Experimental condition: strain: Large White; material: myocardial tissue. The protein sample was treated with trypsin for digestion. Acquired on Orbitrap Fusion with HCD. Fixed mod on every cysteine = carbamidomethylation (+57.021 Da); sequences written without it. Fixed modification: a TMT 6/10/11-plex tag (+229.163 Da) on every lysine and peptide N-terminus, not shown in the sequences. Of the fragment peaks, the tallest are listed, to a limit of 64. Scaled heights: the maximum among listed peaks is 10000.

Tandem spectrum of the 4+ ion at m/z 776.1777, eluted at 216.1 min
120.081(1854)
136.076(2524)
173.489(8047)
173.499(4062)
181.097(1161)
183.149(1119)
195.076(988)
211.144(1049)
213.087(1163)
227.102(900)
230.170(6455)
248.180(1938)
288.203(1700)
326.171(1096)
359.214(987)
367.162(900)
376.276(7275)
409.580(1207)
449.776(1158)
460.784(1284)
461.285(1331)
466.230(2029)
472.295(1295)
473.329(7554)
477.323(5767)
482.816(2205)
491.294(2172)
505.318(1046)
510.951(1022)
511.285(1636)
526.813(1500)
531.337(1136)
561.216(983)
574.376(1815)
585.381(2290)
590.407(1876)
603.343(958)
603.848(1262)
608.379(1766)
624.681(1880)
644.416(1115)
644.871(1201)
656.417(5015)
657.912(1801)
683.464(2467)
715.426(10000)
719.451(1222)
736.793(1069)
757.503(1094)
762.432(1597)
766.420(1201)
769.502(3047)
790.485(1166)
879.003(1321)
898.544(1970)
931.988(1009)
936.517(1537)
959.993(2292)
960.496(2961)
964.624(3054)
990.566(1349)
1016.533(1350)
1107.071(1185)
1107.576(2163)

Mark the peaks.
y(1) (376.276), y(2) (477.323), y(3) (590.407), y(4) (719.451), y(5) (790.485), y(9)++ (644.871), y(15)++ (959.993), y(16)++ (1016.533), b(1) (359.214), b(2) (472.295), b(3) (585.381), b(4) (656.417), b(5) (769.502), b(6) (898.544), b(18)++ (1107.071), intact tag (230.170), y(15)++ iso1 (960.496), b(18)++ iso1 (1107.576)

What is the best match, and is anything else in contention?
ELLALETALGGQCLDRQDVAEITK
Probability: 0.99